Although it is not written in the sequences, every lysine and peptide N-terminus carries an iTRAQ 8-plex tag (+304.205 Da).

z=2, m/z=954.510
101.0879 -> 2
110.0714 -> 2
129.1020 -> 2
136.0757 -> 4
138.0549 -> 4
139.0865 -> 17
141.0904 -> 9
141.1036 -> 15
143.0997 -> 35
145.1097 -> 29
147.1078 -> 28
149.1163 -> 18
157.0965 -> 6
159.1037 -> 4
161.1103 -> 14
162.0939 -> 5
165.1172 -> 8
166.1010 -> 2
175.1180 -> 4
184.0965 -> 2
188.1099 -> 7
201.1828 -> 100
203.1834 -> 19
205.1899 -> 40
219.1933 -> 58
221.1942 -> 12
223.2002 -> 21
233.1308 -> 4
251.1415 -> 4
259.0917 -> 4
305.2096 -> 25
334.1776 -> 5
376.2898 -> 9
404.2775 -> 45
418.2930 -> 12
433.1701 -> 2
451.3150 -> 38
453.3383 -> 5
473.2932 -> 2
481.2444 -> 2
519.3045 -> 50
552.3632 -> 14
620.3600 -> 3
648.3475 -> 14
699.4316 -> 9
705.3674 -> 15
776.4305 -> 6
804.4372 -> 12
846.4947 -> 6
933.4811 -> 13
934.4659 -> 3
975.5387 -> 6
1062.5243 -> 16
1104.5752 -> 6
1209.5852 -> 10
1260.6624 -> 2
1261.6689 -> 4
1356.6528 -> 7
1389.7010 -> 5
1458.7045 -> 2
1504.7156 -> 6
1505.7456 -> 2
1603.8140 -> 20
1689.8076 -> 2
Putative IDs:
1) VDEGVEEFFTK 99%
Molecular formula: C73[13C]14H134N18[15N]2O27; Theoretical neutral mass: 1907.0138 Da; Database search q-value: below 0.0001; Protein: Capping protein regulator and myosin 1 linker 2 (A0A3Q1FPG9); Species: Acanthochromis polyacanthus
Matched peaks:
305.2096	cleaved tag
404.2775	b1
451.3150	y1
519.3045	b2
552.3632	y2
620.3600	a3
648.3475	b3
699.4316	y3
705.3674	b4
804.4372	b5
846.4947	y4
933.4811	b6
975.5387	y5
1062.5243	b7
1104.5752	y6
1209.5852	b8
1260.6624	y8
1356.6528	b9
1389.7010	y9

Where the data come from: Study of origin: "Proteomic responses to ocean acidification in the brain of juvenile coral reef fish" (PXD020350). Sample: Acanthochromis polyacanthus. Whole brain proteins from AllPrep flow-through, acetone precipitated, urea lysis, trypsin digestion, Sep-Pak desalting, iTRAQ 8-plex labelling of pooled samples, SCX fractionation into 15 fractions, nanoLC-MS/MS on Q Exactive HF, positive mode, top-10 HCD, three technical replicates. Recorded for this sample: material: whole brain; time: juvenile, 5 weeks old; extract: protein, tryptic peptides, SCX fractionated; mixed channels: control and elevated CO2 (short-term, long-term, inter-generational) for sensitive and tolerant parental phenotypes. Protease: trypsin. Acquisition instrument: Q Exactive HF.